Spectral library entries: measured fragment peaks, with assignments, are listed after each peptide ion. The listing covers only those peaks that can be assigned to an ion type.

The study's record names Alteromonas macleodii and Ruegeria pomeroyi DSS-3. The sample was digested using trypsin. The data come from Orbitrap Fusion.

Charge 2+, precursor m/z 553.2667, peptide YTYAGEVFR
158.092 7 <y1-NH3+> | 175.119 38 <y1+> | 187.071 7 <GE internal> | 207.112 16 <YA-CO internal> | 235.107 10 <YA internal> | 237.123 71 <a2+> | 247.107 27 <b2-H2O+> | 258.108 7 <AGE internal> | 265.118 28 <b2+> | 286.138 6 <GEV internal> |
305.160 12 <y2-NH3+> | 322.186 8 <y2+> | 357.178 5 <AGEV internal> | 410.169 10 <b3-H2O+> | 421.171 5 <YAGE internal> | 421.256 16 <y3+> | 550.298 7 <y4+> | 607.318 68 <y5+> | 678.356 73 <y6+> | 824.391 6 <y7-NH3+> |
841.418 100 <y7+> | 942.467 27 <y8+>
Estimated confidence: 0.99

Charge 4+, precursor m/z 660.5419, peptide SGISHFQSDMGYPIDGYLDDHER
175.119 35 <y1+> | 183.149 100 <PI-CO internal> | 211.144 27 <PI internal> | 225.098 11 <SH internal> | 304.160 10 <y2+> | 326.171 33 <PID internal> | 383.193 10 <PIDG internal> | 441.221 52 <y3+> | 443.873 28 <y11+++> | 480.217 7 <b9++> |
482.236 10 <b5+> | 502.725 13 <y8++> | 546.258 11 <PIDGY internal> | 556.247 31 <y4+> | 560.237 32 <y9++> | 616.780 12 <y10++> | 629.304 16 <b6+> | 665.306 67 <y11++> | 671.272 39 <y5+> | 757.360 14 <b7+> |
784.358 40 <y6+> | 947.416 12 <y7+> | 959.420 38 <b9+> | 1004.440 46 <y8+> | 1101.466 8 <y9-H2O+> | 1102.451 9 <y9-NH3+> | 1119.469 80 <y9+> | 1129.476 9 <b11-H2O+> | 1147.481 45 <b11+> | 1232.550 18 <y10+> |
1310.548 7 <b12+> | 1311.548 8 <b12+ 13C> | 1329.606 12 <y11+>
Estimated confidence: 0.99

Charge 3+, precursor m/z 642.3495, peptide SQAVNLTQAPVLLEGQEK
169.133 52 <PV-CO internal> | 186.087 9 <GQ internal> | 187.071 8 <EG internal> | 197.128 41 <PV internal> | 199.071 8 <b2-NH3+> | 199.180 7 <LL-CO internal> | 200.139 10 <NL-CO internal> | 212.103 11 <TQ-H2O internal> | 215.139 9 <LT internal> | 216.097 68 <b2+> |
227.175 7 <LL internal> | 228.134 11 <NL internal> | 230.113 16 <TQ internal> | 258.144 11 <y2-H2O+> | 276.155 9 <y2+> | 285.155 16 <AVN internal> | 287.134 41 <b3+> | 297.118 7 <EGQ-H2O internal> | 301.150 8 <TQA internal> | 310.212 23 <PVL internal> |
315.129 8 <EGQ internal> | 386.202 23 <b4+> | 387.185 8 <y3-NH3+> | 398.239 7 <AVNL internal> | 457.242 7 <NLTQ internal> | 461.235 54 <y4+> | 500.243 16 <b5+> | 506.786 22 <y9++> | 552.339 7 <PVLLE internal> | 572.265 10 <y5-H2O+> |
590.277 50 <y5+> | 596.305 8 <b6-NH3+> | 613.329 21 <b6+> | 696.367 11 <b7-H2O+> | 703.360 56 <y6+> | 816.445 76 <y7+> | 896.454 9 <b9-NH3+> | 913.477 19 <b9+> | 915.511 23 <y8+> | 1012.565 100 <y9+> |
1083.603 21 <y10+>
Estimated confidence: 0.99

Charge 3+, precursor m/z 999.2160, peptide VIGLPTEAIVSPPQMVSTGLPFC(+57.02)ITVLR
171.113 6 <IG internal> | 175.119 16 <y1+> | 185.129 9 <AI internal> | 185.165 9 <a2+> | 201.123 4 <TV internal> | 213.159 22 <b2+> | 226.119 5 <PQ internal> | 245.129 4 <PF internal> | 270.181 25 <b3+> | 284.197 18 <IGL internal> |
288.204 6 <y2+> | 323.171 25 <PPQ internal> | 355.271 8 <a4+> | 383.266 6 <b4+> | 399.190 5 <PTEA internal> | 410.200 7 <SPPQ internal> | 454.215 17 <PPQM internal> | 488.315 6 <y4+> | 512.271 10 <PTEAI internal> | 553.283 7 <PPQMV internal> |
761.427 6 <y6+> | 781.441 19 <b8+> | 894.537 13 <b9+> | 987.554 8 <y8-H2O+> | 993.598 8 <b10+> | 1005.553 100 <y8+> | 1175.659 41 <y10+> | 1276.711 8 <y11+> | 1363.741 38 <y12+>
Estimated confidence: 0.99

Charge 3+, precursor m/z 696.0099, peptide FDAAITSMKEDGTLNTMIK
157.133 8 <AI-CO internal> | 185.128 7 <AI internal> | 187.071 11 <DA internal> | 187.144 6 <IT-CO internal> | 215.139 8 <IT internal> | 216.097 5 <NT internal> | 235.107 47 <a2+> | 256.166 6 <AAI internal> | 258.108 25 <DAA internal> | 260.142 8 <MK internal> |
260.197 18 <y2+> | 263.102 100 <b2+> | 334.139 65 <b3+> | 357.214 5 <AAIT internal> | 371.192 7 <DAAI internal> | 377.181 7 <a4+> | 391.237 8 <y3+> | 405.176 19 <b4+> | 492.285 9 <y4+> | 606.328 10 <y5+> |
625.324 12 <y11++> | 719.411 9 <y6+> | 734.355 7 <y13++> | 784.885 21 <y14++> | 841.438 9 <y15++> | 876.946 10 <y16++> | 912.470 11 <y17++> | 912.966 16 <y17++ 13C> | 969.972 7 <y18++> | 992.506 16 <y9+> |
1103.545 10 <y10-H2O+> | 1121.548 29 <y10+> | 1249.640 13 <y11+> | 1380.693 6 <y12+> | 1467.710 7 <y13+> | 1568.771 5 <y14+>
Estimated confidence: 0.99

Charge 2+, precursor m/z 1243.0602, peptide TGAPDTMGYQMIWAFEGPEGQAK
159.076 13 <b2+> | 185.092 6 <PD-CO internal> | 213.087 26 <PD internal> | 218.149 11 <y2+> | 227.102 5 <PE internal> | 230.112 15 <b3+> | 284.124 18 <APD internal> | 296.124 29 <PDT-H2O internal> | 314.134 43 <PDT internal> | 349.150 7 <GYQ internal> |
403.230 35 <y4+> | 424.181 6 <b5-H2O+> | 442.192 6 <b5+> | 445.177 10 <PDTM internal> | 480.189 8 <MGYQ internal> | 525.232 10 <b6-H2O+> | 543.241 6 <b6+> | 629.325 35 <y6+> | 646.285 5 <a7+> | 656.269 11 <b7-H2O+> |
665.260 11 <PDTMGY internal> | 674.275 8 <b7+> | 686.346 100 <y7+> | 713.286 10 <b8-H2O+> | 797.380 12 <y8-H2O+> | 798.371 7 <y8-NH3+> | 815.388 36 <y8+> | 876.356 8 <b9-H2O+> | 894.360 6 <b9+> | 962.456 54 <y9+> |
1004.417 5 <b10-H2O+> | 1022.429 6 <b10+> | 1033.495 60 <y10+> | 1119.496 5 <y20-H2O++> | 1128.505 6 <y20++> | 1153.472 7 <b11+> | 1202.557 5 <y11-NH3+> | 1219.573 93 <y11+> | 1332.662 34 <y12+> | 1463.693 31 <y13+> |
1591.743 19 <y14+> | 1754.828 9 <y15+> | 1755.825 15 <y15+ 13C> | 1811.840 26 <y16+> | 1812.835 37 <y16+ 13C> | 1942.899 9 <y17+> | 1943.902 13 <y17+ 13C>
Estimated confidence: 0.99